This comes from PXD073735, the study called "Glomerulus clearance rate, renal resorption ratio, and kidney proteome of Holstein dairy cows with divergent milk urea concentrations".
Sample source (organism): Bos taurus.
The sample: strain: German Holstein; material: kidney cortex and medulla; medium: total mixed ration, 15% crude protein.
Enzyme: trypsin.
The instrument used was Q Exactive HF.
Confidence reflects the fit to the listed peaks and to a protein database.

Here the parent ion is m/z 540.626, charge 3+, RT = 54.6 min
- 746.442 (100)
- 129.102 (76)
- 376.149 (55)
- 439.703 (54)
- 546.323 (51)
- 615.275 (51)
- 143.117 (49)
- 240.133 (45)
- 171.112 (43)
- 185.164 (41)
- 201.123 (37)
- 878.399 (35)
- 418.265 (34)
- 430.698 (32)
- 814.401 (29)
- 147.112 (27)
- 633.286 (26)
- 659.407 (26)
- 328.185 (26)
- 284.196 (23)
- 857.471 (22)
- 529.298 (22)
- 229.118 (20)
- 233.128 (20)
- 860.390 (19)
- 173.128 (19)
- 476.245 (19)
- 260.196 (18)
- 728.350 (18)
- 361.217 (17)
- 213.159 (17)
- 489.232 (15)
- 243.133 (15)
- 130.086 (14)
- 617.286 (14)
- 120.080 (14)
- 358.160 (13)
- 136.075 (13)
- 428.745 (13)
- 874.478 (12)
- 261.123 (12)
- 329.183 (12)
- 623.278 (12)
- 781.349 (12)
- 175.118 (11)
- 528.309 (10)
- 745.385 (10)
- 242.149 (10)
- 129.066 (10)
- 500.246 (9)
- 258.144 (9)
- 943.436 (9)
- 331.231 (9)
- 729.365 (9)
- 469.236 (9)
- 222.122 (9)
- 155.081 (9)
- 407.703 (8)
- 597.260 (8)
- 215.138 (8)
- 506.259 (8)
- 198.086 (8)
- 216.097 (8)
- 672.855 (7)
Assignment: EKPYDLQSLQSALK
Est. probability: 0.99
Runners-up: none found
Molecular formula: C72H118N18O24
Calculated mass: 1618.8566 Da
Matched intensity: 55%
Bond coverage: 9 of 13
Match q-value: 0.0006
Protein match: Epithelial cell adhesion molecule (EPCAM, Q3T0L5)
Order taken from the database: E1-K2, P3-D5, L6-Q7
Peak annotations:
129.10	y(1)-H2O
130.09	y(1)-NH3
136.08	imm(Y)
147.11	y(1)
198.09	internal QS-H2O
201.12	y(4)-NH3^2
216.10	internal QS
229.12	internal DL
233.13	internal PY-CO
240.13	b(2)-H2O
242.15	internal LQ
258.14	b(2)
260.20	y(2)
261.12	internal PY
329.18	internal LQS
331.23	y(3)
376.15	internal PYD
418.27	y(4)
428.75	y(8)-H2O^2
489.23	internal PYDL
500.25	b(4)-H2O
528.31	y(5)-H2O
529.30	y(5)-NH3
546.32	y(5)
615.28	b(5)-H2O
633.29	b(5)
659.41	y(6)
672.86	y(12)-H2O^2
746.44	y(7)
857.47	y(8)-NH3
Likely also present: AVLVDLEPGTM(ox)DSVR, charge 3, m/z 539.94; its peaks: b(2) 171.11, y(1) 175.12, b(3) 284.20, y(3) 361.22, y(4) 476.25, y(5) 623.28, y(7) 781.35, y(8) 878.40